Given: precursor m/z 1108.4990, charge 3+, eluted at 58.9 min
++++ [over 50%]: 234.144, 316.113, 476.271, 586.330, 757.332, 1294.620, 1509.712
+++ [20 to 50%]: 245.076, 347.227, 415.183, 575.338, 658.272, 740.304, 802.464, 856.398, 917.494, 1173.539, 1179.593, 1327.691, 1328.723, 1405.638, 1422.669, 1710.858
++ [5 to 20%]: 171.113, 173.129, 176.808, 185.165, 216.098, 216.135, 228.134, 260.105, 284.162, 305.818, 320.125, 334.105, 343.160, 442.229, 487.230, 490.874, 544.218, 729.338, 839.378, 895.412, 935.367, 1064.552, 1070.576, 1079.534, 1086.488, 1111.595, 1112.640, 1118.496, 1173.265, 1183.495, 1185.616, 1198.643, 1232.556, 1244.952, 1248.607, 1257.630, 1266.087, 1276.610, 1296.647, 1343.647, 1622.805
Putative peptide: DEAVENVVDFMDSYSISQDDFDNIVEISK (99%)
Molecular formula: C143H215N33O56S; Precursor mass error: +1.2 ppm; Backbone bonds with an ion: 20 of 28; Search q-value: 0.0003; Observed mass: 3322.475 Da
Peak identities: int AV at 171.113; int SQ at 216.098; y2-H2O at 216.135; int NI at 228.134; y2 at 234.144; b2 at 245.076; b3 at 316.113; int MDS at 334.105; int VEN at 343.160; y3 at 347.227; b4 at 415.183; int VENV at 442.229; y4 at 476.271; b5 at 544.218; y5 at 575.338; b6 at 658.272; a7 at 729.338; b7-NH3 at 740.304; b7 at 757.332; y7 at 802.464; b8-NH3 at 839.378; b8 at 856.398; y8 at 917.494; y9 at 1064.552; b10 at 1118.496; y10 at 1179.593; y11-H2O at 1276.610; y11 at 1294.620; y12-NH3 at 1405.638; y12 at 1422.669; y13 at 1509.712; y14 at 1622.805

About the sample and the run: Sample source (organism): Nicotiana benthamiana. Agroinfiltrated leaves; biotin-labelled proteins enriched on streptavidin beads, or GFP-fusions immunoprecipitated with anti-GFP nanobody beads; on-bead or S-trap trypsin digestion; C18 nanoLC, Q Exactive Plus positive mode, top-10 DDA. Experimental condition: material: leaf; treatment: vehicle (DMSO). The peptides result from digestion with trypsin. Peptide fragmentation: HCD.